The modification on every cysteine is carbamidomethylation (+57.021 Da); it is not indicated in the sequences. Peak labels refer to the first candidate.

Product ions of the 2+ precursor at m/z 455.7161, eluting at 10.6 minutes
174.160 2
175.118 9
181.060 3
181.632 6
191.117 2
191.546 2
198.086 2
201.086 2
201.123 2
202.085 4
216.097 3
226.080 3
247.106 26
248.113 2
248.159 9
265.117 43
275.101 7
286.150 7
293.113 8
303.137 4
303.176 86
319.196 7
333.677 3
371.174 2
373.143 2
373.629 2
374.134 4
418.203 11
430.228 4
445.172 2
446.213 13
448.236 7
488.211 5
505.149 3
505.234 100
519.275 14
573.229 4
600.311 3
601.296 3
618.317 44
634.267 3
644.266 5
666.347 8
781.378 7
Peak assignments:
  175.12 y1
  201.12 internal IS
  265.12 a2
  275.10 b2-H2O
  286.15 y2-NH3
  293.11 b2
  303.18 y2
  418.20 y3
  488.21 y4-NH3
  505.23 y4
  600.31 y5-H2O
  601.30 y5-NH3
  618.32 y5
  781.38 y6
Peptide: EYISDQR
Chance of being right: 99%
Also possible: none
Modifications: none | Elemental formula: C38H59N11O15 | Theoretical neutral mass: 909.4192 Da | Error: -1.7 ppm | Matched intensity: 69% | Bond coverage: 6 of 6 | Protein: Lysophosphatidic acid:oleoyl-CoA acyltransferase 1 (LOA1, Q06508) | Location: 290-296 | Species: Saccharomyces cerevisiae

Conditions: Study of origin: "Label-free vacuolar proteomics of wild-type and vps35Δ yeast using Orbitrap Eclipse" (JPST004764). Derived from Saccharomyces cerevisiae. Experimental condition: strain: BY4741; material: isolated vacuoles; genotype: wild type; time: stationary phase. The protein sample was treated with trypsin for digestion. These are HCD spectra acquired on Orbitrap Eclipse.